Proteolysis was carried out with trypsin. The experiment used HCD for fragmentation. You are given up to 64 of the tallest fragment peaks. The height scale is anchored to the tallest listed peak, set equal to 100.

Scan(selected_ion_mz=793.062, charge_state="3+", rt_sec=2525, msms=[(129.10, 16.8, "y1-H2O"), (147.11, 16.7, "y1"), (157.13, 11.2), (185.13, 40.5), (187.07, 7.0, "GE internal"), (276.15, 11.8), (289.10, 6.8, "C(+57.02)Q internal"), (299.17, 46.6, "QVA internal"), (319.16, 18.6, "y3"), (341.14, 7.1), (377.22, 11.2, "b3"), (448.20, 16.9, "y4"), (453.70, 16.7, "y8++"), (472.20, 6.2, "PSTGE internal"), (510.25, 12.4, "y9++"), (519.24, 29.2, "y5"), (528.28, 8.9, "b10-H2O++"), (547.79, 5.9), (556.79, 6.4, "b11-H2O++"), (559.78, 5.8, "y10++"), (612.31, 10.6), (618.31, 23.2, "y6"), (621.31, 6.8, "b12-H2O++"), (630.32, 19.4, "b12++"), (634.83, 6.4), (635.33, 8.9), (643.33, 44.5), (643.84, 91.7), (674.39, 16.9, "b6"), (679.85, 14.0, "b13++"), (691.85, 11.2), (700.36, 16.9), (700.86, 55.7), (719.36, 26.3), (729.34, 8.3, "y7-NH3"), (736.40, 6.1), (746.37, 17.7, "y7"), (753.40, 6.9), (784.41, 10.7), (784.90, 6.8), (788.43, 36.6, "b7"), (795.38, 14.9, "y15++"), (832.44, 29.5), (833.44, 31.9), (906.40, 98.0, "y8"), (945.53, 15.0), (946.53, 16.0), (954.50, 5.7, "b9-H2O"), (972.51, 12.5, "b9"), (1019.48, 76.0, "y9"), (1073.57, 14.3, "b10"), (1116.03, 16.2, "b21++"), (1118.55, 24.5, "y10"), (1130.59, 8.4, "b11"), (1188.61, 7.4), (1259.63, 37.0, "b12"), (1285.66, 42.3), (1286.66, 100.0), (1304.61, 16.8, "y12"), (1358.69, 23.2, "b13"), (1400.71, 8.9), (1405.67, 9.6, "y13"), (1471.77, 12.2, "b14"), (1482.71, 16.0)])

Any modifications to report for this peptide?
Yes. Present: carbamidomethylation on C15.

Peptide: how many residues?
22 residues.

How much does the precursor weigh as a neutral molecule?
Mass (neutral) 2376.164 Da, computed as (m/z − 1.00728) × 3.

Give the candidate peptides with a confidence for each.
1) KTFPTVNPSTGEVIC(+57.02)QVAEGDK [very strong]

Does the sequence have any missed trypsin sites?
1 found, after K1.

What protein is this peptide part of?
Aldehyde dehydrogenase, mitochondrial (ALDH2, P05091), residues 52 to 73.

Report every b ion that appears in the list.
b3, b6, b7, b9, b10, b11, b12, b13, b14 and b21.